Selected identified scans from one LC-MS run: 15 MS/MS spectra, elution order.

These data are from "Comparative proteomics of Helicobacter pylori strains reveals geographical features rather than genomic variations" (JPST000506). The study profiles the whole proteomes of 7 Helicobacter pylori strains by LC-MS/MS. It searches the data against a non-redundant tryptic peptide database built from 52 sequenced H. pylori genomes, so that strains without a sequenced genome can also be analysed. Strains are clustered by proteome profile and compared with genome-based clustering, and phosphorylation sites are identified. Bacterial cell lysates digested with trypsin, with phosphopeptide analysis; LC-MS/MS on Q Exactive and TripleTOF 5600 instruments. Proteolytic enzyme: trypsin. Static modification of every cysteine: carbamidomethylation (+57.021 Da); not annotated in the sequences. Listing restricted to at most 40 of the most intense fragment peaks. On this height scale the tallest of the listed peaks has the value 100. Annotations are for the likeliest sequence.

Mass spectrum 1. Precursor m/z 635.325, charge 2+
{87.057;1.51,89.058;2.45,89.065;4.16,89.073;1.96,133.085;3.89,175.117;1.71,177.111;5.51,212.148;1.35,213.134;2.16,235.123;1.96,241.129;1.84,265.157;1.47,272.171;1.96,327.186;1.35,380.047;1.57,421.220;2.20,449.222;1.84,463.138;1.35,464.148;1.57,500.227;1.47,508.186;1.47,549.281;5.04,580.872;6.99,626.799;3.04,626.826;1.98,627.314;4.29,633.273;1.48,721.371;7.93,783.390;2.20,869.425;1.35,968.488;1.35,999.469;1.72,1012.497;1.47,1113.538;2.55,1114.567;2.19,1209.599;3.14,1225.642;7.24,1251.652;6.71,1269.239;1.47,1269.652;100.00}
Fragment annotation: y1 +R (175.117), y2 +P (272.171), y6 (721.371), y8 +YQ (1012.497), y9 +T (1113.538), b3 +RTY (421.220), b4 +Q (549.281), b6 +PH (783.390), b7++ +N (449.222), b2-NH3 (241.129), precursor (1269.652), immonium N (87.057)
Leading candidate: RTYQPHNTPR
Confidence: very likely
Modifications: none
Taxon: Helicobacter pylori
Precursor neutral mass: 1268.635 Da

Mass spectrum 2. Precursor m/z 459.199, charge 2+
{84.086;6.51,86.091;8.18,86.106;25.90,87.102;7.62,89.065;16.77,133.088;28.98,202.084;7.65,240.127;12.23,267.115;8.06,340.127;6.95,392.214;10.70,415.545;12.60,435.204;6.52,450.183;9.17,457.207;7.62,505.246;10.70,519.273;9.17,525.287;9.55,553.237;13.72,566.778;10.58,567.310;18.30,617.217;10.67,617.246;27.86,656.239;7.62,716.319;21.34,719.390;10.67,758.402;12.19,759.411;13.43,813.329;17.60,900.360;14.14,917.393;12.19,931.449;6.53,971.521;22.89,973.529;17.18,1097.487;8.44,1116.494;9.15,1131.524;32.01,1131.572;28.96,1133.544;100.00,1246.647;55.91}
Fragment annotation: y3 +M(ox)YK (457.207), y4 +C (617.246), y5 +V (716.319), b2 +NS (202.084), precursor-H2O++ (450.183)
Leading candidate: NSVCM(ox)YK
Confidence: very likely
Modifications: oxidation on M5
Taxon: Helicobacter pylori
Precursor neutral mass: 916.383 Da

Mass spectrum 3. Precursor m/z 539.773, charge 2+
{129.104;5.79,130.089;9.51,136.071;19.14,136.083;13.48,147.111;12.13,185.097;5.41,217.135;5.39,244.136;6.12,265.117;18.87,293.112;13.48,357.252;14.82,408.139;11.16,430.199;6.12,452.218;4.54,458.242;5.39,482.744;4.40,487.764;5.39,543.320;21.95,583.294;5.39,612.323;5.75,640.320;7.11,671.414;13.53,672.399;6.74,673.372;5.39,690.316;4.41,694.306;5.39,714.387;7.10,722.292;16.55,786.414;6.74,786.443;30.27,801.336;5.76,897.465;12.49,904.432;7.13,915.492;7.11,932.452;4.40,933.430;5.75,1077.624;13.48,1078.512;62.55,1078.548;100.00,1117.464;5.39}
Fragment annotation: y1 +K (147.111), y3 +PL (357.252), y5 +GE (543.320), y6 +K (671.414), y7 +D (786.443), y8 +E (915.492), y8++ (458.242), b2 +YE (293.112), b3 +D (408.139), b6 +KGE (722.292), b8 +PL (932.452), y1-H2O (129.104), y1-NH3 (130.089), y8-H2O (897.465), b7-H2O (801.336), a2 (265.117), a6 (694.306), precursor (1078.548)
Leading candidate: YEDKGEPLK
Confidence: near certain
Modifications: none
Precursor neutral mass: 1077.531 Da

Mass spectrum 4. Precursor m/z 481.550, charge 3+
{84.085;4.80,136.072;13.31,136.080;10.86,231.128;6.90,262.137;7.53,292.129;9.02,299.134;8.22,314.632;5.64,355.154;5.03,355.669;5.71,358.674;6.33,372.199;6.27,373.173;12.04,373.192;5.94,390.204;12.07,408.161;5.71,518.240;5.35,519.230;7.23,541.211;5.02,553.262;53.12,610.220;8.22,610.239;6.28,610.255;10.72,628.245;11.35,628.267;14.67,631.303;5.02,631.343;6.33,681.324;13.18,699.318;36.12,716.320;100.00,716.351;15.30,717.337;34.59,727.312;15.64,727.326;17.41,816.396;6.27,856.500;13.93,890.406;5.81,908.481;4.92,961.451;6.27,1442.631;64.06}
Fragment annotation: y2 +DK (262.137), y3 +Q (390.204), y4 +Y (553.262), y5 +Y (716.320), b4 (541.211), b5 +S (628.245), b5++ (314.632), b6 +V (727.326), y3-NH3 (373.173), b5-H2O (610.239), b6-H2O++ (355.154), a6 (699.318), precursor (1442.631)
Leading candidate: KHDCSVYYQDK
Confidence: near certain
Modifications: only the fixed ones
Taxon: Helicobacter pylori
Precursor neutral mass: 1441.628 Da

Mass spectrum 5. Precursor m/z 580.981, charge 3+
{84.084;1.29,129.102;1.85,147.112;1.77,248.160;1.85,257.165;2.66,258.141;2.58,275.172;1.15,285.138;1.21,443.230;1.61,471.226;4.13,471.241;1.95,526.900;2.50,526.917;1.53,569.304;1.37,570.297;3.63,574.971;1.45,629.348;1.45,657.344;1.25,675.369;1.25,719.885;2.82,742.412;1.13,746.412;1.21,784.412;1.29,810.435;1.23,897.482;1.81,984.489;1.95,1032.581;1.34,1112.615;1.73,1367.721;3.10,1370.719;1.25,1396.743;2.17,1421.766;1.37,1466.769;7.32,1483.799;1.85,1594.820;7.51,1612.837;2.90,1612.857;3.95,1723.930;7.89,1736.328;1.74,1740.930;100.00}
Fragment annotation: y1 +K (147.112), y2 +Q (275.172), y5 +PWA (629.348), b4 (471.226), b5 +V (570.297), b6 +S (657.344), b10 (984.489), b14 (1466.769), b15 +Q (1594.820), y1-H2O (129.102), y2-NH3 (258.141), precursor-H2O+++ (574.971), precursor (1740.930)
Leading candidate: NRAEVSGGGRKPWAQK
Confidence: very likely
Modifications: none
Taxon: Helicobacter pylori
Precursor neutral mass: 1739.921 Da

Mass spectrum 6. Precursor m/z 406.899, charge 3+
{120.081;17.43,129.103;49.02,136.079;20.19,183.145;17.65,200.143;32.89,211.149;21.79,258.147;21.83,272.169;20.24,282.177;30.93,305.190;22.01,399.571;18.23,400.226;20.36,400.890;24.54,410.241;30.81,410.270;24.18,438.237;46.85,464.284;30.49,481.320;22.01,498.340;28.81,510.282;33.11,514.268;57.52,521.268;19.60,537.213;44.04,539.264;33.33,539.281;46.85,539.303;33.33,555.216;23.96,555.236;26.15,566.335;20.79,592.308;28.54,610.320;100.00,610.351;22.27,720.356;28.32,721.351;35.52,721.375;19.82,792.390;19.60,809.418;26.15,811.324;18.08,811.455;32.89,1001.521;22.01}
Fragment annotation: y3 +YQK (438.237), y4 +T (539.281), y5 +A (610.320), y7 +AQ (809.418), y9++ +PL (510.282), b2 +AK (200.143), b4 +PL (410.270), b5 +A (481.320), b6++ +Q (305.190), y1-H2O (129.103), y2-NH3 (258.147), y4-H2O (521.268), y5-H2O (592.308), y6-H2O (720.356), y6-NH3 (721.351), y7-NH3 (792.390), b5-NH3 (464.284), precursor-H2O+++ (400.890), int PLAQ (410.241)
Leading candidate: AKPLAQATYQK
Confidence: near certain
Modifications: none
Taxon: Helicobacter pylori
Precursor neutral mass: 1217.675 Da

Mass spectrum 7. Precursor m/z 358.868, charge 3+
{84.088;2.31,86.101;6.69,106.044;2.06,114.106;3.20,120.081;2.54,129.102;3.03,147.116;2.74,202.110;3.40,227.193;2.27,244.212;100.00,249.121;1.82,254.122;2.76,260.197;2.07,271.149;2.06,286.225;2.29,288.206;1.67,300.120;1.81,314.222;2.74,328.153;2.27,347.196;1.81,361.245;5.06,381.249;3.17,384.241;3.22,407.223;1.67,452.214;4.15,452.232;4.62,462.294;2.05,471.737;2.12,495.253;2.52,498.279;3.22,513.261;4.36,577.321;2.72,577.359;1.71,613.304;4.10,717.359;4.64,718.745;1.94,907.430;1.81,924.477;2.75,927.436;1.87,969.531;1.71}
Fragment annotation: y2 +LK (260.197), y3 +T (361.245), y4 +T (462.294), y5 +D (577.321), b2 +NR (271.149), b3 +L (384.241), b4 +N (498.279), b5 +D (613.304), y1-H2O (129.102), b2-NH3 (254.122)
Leading candidate: NRLNDTTLK
Confidence: very likely
Modifications: none
Taxon: Helicobacter pylori
Precursor neutral mass: 1073.582 Da

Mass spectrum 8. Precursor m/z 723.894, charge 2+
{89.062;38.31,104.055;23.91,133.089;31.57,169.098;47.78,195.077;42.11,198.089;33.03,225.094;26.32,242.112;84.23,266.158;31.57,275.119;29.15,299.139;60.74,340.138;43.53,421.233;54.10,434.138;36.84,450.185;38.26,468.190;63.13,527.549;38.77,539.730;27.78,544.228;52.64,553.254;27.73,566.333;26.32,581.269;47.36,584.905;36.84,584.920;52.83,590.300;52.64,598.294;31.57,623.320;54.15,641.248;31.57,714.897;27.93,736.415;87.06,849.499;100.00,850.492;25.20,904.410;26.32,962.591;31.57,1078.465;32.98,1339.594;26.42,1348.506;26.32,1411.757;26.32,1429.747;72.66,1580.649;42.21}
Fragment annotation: y3 +HHK (421.233), y5 +TT (623.320), y6 +I (736.415), y7 +I (849.499), y8 +I (962.591), b5 (598.294), b2-H2O (225.094), b4-NH3 (468.190), b5-NH3 (581.269), precursor-H2O++ (714.897)
Leading candidate: QNNQIIITTHHK
Confidence: very likely
Modifications: none
Taxon: Helicobacter pylori
Precursor neutral mass: 1445.773 Da

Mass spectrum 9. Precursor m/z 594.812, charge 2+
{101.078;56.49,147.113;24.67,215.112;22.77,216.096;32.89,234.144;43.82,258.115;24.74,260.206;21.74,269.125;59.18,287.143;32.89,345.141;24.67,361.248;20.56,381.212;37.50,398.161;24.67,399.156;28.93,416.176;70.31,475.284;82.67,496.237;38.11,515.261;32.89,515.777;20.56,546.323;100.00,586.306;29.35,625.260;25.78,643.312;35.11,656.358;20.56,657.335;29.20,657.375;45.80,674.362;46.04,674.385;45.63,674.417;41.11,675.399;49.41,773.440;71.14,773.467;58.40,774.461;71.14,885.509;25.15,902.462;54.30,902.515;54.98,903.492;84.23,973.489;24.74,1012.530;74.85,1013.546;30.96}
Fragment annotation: y1 +K (147.113), y3 +TL (361.248), y4 +N (475.284), y5 +A (546.323), y6 +Q (674.385), y7 +V (773.440), y9++ +QE (515.777), b4 (416.176), b6 +VQ (643.312), y9-H2O (1012.530), y9-NH3 (1013.546), b3-H2O (269.125), b4-H2O (398.161), b4-NH3 (399.156), precursor-NH3++ (586.306), int SQ (216.096), int SQE (345.141)
Leading candidate: ASQEVQANTLK
Confidence: near certain
Modifications: none
Precursor neutral mass: 1187.609 Da

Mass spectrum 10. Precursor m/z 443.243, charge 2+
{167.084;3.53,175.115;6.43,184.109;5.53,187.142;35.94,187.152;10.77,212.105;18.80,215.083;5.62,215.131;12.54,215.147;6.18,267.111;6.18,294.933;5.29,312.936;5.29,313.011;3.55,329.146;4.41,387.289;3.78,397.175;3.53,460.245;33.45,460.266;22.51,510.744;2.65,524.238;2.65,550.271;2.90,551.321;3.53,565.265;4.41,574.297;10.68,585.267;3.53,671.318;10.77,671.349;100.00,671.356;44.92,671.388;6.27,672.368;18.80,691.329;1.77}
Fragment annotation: y4 (460.245), y5 +N (574.297), y6 +P (671.349), a2 (187.142)
Leading candidate: TIPNPSTR
Confidence: very likely
Modifications: none
Precursor neutral mass: 884.471 Da

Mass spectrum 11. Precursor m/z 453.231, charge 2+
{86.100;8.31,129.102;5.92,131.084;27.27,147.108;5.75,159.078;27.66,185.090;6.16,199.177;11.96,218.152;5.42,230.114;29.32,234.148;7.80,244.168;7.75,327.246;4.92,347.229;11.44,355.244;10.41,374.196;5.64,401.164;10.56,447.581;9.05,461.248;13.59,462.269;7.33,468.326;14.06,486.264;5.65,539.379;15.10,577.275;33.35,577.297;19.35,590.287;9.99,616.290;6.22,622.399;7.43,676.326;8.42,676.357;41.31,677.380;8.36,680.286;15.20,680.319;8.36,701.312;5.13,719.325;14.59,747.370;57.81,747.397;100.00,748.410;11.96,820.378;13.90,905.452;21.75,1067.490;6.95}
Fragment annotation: y2 +SK (234.148), y3 +L (347.229), y5 +DD (577.275), y6 +V (676.357), y7 +A (747.397), y7++ (374.196), b2 +SA (159.078), b3 +A (230.114), y1-H2O (129.102), a2 (131.084)
Leading candidate: SAAVDDLSK
Confidence: near certain
Modifications: none
Taxon: Helicobacter pylori
Precursor neutral mass: 904.447 Da

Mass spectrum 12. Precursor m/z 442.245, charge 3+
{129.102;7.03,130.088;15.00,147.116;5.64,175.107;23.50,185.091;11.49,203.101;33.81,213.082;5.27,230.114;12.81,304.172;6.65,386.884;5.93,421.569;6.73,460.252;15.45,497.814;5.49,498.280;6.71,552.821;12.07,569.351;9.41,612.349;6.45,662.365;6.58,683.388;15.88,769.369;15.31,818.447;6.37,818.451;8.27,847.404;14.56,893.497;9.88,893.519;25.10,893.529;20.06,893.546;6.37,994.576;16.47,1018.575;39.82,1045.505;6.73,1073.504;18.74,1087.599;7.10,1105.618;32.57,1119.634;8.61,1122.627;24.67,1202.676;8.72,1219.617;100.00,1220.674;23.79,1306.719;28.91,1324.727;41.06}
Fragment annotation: y1 +K (147.116), y5 (569.351), y6 +N (683.388), y8 +PI (893.519), y9 +T (994.576), y10 +Q (1122.627), y11++ +T (612.349), b2 +TT (203.101), y1-H2O (129.102), y1-NH3 (130.088), y10-NH3 (1105.618), y10-H2O++ (552.821), b2-H2O (185.091), a2 (175.107), precursor (1324.727)
Leading candidate: TTQTPINHTLAK
Confidence: near certain
Modifications: none
Precursor neutral mass: 1323.713 Da

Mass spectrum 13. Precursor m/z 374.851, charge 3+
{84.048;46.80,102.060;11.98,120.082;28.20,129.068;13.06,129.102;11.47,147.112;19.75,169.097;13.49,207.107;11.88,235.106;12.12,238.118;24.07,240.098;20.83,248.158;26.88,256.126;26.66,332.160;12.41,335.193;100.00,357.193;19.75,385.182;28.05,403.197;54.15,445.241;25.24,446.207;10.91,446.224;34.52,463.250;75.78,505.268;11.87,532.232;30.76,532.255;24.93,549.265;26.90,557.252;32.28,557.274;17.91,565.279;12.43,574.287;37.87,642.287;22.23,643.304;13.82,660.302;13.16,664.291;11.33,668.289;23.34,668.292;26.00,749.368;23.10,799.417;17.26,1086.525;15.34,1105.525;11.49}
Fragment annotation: y1 +K (147.112), y2 +T (248.158), y3 +S (335.193), y4 +Q (463.250), b2 +AP (169.097), b3 +S (256.126), b4 +F (403.197), b5 +E (532.232), b6 +Q (660.302), y1-H2O (129.102), y4-H2O (445.241), y4-NH3 (446.224), y5-NH3 (574.287), b3-H2O (238.118), b4-H2O (385.182), b6-H2O (642.287), int SF (235.106), int PSF (332.160), immonium F (120.082)
Leading candidate: APSFEQQSTK
Confidence: near certain
Modifications: none
Taxon: Helicobacter pylori
Precursor neutral mass: 1121.531 Da

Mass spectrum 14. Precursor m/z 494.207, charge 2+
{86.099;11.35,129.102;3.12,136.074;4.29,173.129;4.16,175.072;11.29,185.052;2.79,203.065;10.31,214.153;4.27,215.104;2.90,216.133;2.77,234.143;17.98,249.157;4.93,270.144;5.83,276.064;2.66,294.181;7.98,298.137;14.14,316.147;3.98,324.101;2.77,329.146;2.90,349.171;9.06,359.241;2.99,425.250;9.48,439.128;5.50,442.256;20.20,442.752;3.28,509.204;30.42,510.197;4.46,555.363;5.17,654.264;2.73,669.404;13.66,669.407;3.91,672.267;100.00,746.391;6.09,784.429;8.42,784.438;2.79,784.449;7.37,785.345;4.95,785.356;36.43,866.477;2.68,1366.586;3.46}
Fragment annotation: y2 +SK (234.143), y3 +D (349.171), y4 +C (509.204), y5 +Y (672.267), y6 +L (785.345), b2 +DS (203.065), b3 +L (316.147), y1-H2O (129.102), y2-H2O (216.133), y5-H2O (654.264), b2-H2O (185.052), b3-H2O (298.137), a2 (175.072), int CD (276.064), int YC (324.101), int YCD (439.128), immonium L/I (86.099), immonium Y (136.074)
Leading candidate: DSLYCDSK
Confidence: near certain
Modifications: only the fixed ones
Taxon: Helicobacter pylori
Precursor neutral mass: 986.399 Da

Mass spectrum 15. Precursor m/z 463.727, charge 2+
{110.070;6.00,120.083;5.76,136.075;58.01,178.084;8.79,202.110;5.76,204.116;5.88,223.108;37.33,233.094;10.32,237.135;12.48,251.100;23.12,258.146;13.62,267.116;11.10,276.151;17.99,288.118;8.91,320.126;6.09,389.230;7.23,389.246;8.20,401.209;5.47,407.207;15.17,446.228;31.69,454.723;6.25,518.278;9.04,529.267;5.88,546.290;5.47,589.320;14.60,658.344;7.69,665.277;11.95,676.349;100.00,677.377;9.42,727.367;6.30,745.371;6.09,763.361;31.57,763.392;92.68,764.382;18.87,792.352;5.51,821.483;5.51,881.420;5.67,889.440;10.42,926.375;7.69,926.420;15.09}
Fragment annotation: y2 +EK (276.151), y3 +L (389.246), y4 +E (518.278), y5 +A (589.320), y6 +S (676.349), y7 +S (763.392), b2 +YS (251.100), y2-H2O (258.146), y6-H2O (658.344), y7-H2O (745.371), b2-H2O (233.094), b3-H2O (320.126), a2 (223.108), precursor-H2O++ (454.723), int SAE (288.118), immonium Y (136.075)
Leading candidate: YSSAELEK
Confidence: near certain
Modifications: none
Taxon: Helicobacter pylori
Precursor neutral mass: 925.439 Da